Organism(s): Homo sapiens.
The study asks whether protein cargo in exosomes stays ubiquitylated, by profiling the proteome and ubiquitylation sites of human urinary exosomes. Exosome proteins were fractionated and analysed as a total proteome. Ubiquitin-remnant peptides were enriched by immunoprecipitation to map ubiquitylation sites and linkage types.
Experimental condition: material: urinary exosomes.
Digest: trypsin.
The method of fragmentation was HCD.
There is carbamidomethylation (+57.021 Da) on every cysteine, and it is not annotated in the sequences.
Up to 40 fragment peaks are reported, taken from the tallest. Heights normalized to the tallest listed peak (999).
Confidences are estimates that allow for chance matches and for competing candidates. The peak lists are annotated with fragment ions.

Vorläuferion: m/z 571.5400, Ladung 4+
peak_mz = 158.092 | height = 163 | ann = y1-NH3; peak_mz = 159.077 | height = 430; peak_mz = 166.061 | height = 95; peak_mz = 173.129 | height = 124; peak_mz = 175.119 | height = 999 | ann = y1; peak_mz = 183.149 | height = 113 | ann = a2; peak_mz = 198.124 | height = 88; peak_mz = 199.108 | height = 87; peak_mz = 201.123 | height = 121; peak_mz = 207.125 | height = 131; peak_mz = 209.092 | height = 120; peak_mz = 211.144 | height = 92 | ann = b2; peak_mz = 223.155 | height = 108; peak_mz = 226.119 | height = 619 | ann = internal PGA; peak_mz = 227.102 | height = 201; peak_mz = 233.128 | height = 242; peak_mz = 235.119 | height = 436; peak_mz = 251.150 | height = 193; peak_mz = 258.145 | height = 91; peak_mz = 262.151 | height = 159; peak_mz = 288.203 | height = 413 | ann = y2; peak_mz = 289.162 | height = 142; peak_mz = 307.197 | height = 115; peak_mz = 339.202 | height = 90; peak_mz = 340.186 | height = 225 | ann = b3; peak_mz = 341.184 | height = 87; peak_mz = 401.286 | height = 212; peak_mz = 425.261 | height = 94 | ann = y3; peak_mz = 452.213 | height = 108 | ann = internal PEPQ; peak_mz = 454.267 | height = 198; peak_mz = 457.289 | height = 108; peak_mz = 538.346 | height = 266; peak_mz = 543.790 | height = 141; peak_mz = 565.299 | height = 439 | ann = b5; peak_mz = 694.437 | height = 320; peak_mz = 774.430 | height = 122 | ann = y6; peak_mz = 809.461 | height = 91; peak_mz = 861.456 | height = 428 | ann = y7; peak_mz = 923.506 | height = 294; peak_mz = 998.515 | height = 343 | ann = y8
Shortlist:
#1 LPEPQPYPGAPHHSSYVHLR with an M+1 precursor (probable)
#2 LPEPQ[Deamidated]PYPGAPHHSSYVHLR (outside chance)
Either deamidation, or the instrument picked a heavier isotope.
Formula: C105H152N30O28
Matched intensity: 47%
Bonds covered: 9 of 19
Measured neutral mass: 2282.131 Da (M+1 peak)
Order not fixed by the main ion series: L1-P2, P4-Q5, P6-H12, S15-V17